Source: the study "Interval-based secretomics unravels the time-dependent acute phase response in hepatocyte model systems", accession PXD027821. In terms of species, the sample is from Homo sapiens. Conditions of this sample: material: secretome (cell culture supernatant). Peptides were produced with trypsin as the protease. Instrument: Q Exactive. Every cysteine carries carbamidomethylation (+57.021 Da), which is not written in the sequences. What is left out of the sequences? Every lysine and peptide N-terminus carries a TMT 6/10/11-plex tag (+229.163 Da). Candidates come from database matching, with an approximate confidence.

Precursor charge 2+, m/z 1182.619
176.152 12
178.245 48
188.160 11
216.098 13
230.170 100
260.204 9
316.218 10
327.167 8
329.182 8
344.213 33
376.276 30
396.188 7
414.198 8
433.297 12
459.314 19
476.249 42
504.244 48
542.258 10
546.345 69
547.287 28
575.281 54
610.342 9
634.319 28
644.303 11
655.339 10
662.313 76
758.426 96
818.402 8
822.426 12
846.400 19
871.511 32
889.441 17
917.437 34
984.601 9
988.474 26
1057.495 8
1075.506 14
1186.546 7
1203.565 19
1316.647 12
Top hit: NCASPSAASQLILPDSM[Oxidation]K 99%
Modified residues: oxidation on M17 | Molecular formula: C94[13C]8H172N24[15N]2O33S2 | Intensity explained: 89% | Protein: Protein transport protein Sec24D (SEC24D, O94855) | Protein positions: 823-840 | Neutral mass: 2363.223 Da
Identified fragments: 216.098 [internal SQ], 230.170 [whole tag], 316.218 [a(1)], 327.167 [internal PSAA], 329.182 [internal SQL], 344.213 [b(1)], 376.276 [y(1)], 414.198 [internal PSAAS], 459.314 [y(2)-CH4SO], 476.249 [a(2)], 504.244 [b(2)], 542.258 [internal PSAASQ], 546.345 [y(3)-CH4SO], 547.287 [a(3)], 575.281 [b(3)], 610.342 [y(3)], 634.319 [a(4)], 644.303 [b(4)-H2O], 662.313 [b(4)], 758.426 [y(5)-CH4SO], 818.402 [a(6)], 822.426 [y(5)], 846.400 [b(6)], 871.511 [y(6)-CH4SO], 889.441 [a(7)], 917.437 [b(7)], 988.474 [b(8)], 1057.495 [b(9)-H2O], 1075.506 [b(9)], 1186.546 [b(10)-NH3], 1203.565 [b(10)], 1316.647 [b(11)]